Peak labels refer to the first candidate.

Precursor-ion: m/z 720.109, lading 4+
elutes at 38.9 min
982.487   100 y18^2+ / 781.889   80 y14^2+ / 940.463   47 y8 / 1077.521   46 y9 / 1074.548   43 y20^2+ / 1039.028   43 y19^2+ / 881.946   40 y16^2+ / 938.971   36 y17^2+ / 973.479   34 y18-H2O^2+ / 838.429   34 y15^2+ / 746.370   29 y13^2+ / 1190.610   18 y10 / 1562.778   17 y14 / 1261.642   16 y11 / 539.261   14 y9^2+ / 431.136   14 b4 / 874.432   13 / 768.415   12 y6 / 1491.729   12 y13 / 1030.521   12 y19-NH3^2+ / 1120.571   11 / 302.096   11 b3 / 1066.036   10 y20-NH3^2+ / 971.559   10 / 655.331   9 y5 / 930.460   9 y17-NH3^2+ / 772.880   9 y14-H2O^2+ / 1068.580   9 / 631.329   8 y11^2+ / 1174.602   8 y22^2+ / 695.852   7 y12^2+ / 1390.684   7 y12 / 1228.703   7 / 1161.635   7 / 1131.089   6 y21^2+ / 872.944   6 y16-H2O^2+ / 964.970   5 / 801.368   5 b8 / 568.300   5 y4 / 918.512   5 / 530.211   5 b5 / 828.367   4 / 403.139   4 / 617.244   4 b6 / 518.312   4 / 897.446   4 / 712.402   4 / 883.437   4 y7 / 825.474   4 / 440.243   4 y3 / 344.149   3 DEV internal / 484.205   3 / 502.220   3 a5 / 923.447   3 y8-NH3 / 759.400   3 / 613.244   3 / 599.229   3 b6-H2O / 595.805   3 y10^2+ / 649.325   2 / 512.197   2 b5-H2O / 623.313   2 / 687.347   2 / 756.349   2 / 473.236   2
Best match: DADEVSLALSNSIATEALHGDISQHQR
P(correct): 0.99
Calculated mass: 2876.3900 Da; Explained intensity: 88%; Bond coverage: 22 of 26; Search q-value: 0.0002; Measured neutral mass: 2876.407 Da; Order taken from the database: D1-D3, H25-R27

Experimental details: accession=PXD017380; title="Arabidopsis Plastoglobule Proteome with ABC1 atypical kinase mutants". Taxon: Arabidopsis thaliana. Experimental condition: strain: Col-0; time: 2.5 weeks growth; medium: soil, 16 hour photoperiod. Enzyme: trypsin. Instrument used: Q Exactive.